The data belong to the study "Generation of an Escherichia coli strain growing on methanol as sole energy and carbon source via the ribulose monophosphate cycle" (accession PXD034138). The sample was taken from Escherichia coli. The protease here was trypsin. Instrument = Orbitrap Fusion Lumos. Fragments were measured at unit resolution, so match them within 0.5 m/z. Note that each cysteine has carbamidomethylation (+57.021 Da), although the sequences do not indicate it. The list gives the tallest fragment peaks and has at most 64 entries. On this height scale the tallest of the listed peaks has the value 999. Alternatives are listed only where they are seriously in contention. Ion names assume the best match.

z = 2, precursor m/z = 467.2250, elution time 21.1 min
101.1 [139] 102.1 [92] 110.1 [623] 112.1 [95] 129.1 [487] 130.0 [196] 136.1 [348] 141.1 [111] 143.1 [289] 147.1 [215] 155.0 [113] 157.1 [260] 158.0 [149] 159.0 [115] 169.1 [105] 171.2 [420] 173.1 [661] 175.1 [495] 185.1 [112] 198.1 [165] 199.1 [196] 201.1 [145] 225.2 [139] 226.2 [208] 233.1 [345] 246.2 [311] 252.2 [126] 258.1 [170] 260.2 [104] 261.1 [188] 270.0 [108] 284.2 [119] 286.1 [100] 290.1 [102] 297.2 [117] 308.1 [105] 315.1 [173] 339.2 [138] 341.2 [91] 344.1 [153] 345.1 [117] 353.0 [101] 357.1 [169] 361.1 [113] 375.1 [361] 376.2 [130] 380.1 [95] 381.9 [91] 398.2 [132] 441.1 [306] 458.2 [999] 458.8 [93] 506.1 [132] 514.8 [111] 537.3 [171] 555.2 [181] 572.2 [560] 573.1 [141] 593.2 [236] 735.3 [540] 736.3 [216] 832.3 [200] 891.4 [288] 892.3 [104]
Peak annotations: y1 +R (175.1); y3 +GE (361.1); y5 +NP (572.2); y6 +Y (735.3); y7 +P (832.3); b2 +TP (199.1); y1-18 (157.1); y2-18 (286.1); y4-17 (441.1); a2 (171.2); b3-18 or y3-17 (344.1); b5-18 or y5-17 (555.2); immonium Y (136.1); y6+i (736.3)
Peptide matches: {"TPYNPGER": "99%"}
Modified residues: none | Formula: C40H60N12O14 | Monoisotopic mass: 932.4352 Da | Cleavages seen: 5 of 7 | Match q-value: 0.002 | Protein match: Uxu operon transcriptional regulator (uxuR, P39161) | Position in protein: 25-32 | Species: Escherichia coli | Precursor neutral mass: 932.435 Da | Order not fixed by the main ion series: N4-P5, G6-E7